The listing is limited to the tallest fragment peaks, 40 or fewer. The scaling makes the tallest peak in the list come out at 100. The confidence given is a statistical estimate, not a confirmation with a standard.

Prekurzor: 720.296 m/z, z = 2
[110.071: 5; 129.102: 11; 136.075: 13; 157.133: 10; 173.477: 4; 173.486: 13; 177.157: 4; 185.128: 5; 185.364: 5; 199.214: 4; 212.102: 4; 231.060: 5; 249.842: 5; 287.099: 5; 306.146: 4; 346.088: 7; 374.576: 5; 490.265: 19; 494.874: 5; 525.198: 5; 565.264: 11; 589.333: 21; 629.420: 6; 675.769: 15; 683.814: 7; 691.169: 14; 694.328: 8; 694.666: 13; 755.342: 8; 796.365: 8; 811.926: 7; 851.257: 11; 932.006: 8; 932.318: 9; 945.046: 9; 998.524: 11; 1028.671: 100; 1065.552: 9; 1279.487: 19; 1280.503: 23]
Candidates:
- AIYAAVDDDDDDAA | fairly confident
Chemical formula: C59H86N14O28; Theoretical neutral mass: 1438.5736 Da; Bonds covered: 4 of 13; Protein match: Lariat debranching enzyme (DBR1, Q9UK59); Organism: Homo sapiens
Annotated peaks: 136.08: immonium Y, 157.13: a2, 185.13: b2, 306.15: int. YAA, 346.09: int. DDD, 490.27: b5, 589.33: b6, 851.26: y8, 932.32: y9-H2O, 1279.49: b12

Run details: The sample was prepared from Homo sapiens. The sample: run type: fraction series; strain: SK-N-MC expressing HLA-A*02:01; material: cells; health: Ewing sarcoma; treatment: untreated; extract: HLA class I peptides (bb7.2 immunoprecipitation); fraction: 4. Note that the peptides were measured with no protease digestion. Data were collected on Orbitrap Fusion.